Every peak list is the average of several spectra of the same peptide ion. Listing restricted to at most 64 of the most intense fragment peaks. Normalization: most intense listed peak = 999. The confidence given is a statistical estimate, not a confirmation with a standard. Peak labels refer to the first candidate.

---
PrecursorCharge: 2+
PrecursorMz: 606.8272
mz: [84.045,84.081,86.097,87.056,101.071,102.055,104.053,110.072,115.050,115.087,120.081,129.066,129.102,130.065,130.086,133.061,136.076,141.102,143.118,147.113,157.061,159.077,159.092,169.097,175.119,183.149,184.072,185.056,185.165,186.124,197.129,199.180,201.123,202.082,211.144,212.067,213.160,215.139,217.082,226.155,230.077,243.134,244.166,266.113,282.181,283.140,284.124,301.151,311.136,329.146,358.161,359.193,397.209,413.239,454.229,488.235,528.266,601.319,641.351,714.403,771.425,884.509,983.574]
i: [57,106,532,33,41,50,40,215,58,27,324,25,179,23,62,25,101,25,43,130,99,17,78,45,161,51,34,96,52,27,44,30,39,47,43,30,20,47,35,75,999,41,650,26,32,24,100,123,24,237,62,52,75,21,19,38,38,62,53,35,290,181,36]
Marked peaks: 147.113 = y1, 244.166 = y2, 359.193 = y3, 488.235 = y4, 601.319 = y5, 714.403 = y6, 771.425 = y7, 884.509 = y8, 983.574 = y9, 230.077 = b2, 329.146 = b3, 129.102 = y1-H2O, 130.086 = y1-NH3, 226.155 = y2-H2O, 212.067 = b2-H2O, 311.136 = b3-H2O, 87.056 = a1, 202.082 = a2, 301.151 = a3, 185.165 = int(VI-CO), 213.160 = int(VI), 215.139 = int(LE-CO), 243.134 = int(LE), 358.161 = int(LED), 413.239 = int(GLLE), 84.045 = imm E-H2O, 84.081 = imm K-NH3, 86.097 = imm L/I, 102.055 = imm E
Potential peptides:
1. NN(+0.98)VIGLLEDPK | 70%
2. N(+0.98)NVIGLLEDPK | 25%
Source protein: Tryptophan--tRNA ligase (trpS, P00954) | Protein positions: 204-214 | Protein's organism: Escherichia coli

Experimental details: The sample was taken from Escherichia coli. The fragmentation method was HCD.